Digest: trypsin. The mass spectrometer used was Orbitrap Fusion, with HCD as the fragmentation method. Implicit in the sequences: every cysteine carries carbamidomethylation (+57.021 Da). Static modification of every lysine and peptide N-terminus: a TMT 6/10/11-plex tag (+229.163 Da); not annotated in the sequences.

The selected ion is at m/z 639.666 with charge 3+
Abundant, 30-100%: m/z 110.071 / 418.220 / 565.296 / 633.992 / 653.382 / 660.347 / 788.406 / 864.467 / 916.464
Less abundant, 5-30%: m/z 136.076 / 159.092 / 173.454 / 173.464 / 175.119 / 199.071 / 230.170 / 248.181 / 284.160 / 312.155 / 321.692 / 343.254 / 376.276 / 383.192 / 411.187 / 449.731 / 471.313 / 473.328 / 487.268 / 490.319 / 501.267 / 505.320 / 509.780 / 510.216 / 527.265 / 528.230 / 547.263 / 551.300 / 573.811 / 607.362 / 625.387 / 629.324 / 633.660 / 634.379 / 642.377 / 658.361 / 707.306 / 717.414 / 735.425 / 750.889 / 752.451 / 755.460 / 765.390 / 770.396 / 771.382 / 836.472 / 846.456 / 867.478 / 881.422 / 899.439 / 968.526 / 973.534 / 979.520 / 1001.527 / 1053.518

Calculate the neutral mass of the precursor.
Evaluating 3 × (m/z − 1.00728) gives 1915.976 Da.

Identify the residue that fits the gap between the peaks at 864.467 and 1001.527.
The match is histidine (H): gap 137.060, residue mass 137.059.

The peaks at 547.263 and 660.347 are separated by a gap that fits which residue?
The two peaks differ by 113.084; this matches leucine or isoleucine (L/I), residue mass 113.084.

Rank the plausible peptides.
{"LQYTEHQQLEGWR": "99%"}

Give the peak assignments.
864.467 is b5, 110.071 is Imm-H, 788.406 is y6, 916.464 is y7, 660.347 is y5, 633.992 is precursor-NH3+++, 565.296 is b7++, 418.220 is y3, 735.425 is b4, 547.263 is y4, 634.379 is b3, 230.170 is whole tag, 471.313 is b2, 629.324 is b8++, 501.267 is b6++, 175.119 is y1, 836.472 is a5, 899.439 is y7-NH3, 1001.527 is b6, 1053.518 is y8, 527.265 is y8++, 343.254 is b1, 633.660 is precursor-H2O+++, 136.076 is Imm-Y, 771.382 is y6-NH3, 449.731 is y7-H2O++, 717.414 is b4-H2O, 159.092 is Imm-W, 770.396 is y6-H2O, 846.456 is b5-H2O, 973.534 is a6

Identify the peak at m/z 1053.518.
The peak at m/z 1053.518 is assigned to y8, which represents the last 8 residues (HQQLEGWR), charge 1+.

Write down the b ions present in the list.
b1, b2, b3, b4, b5, b6, b7 and b8.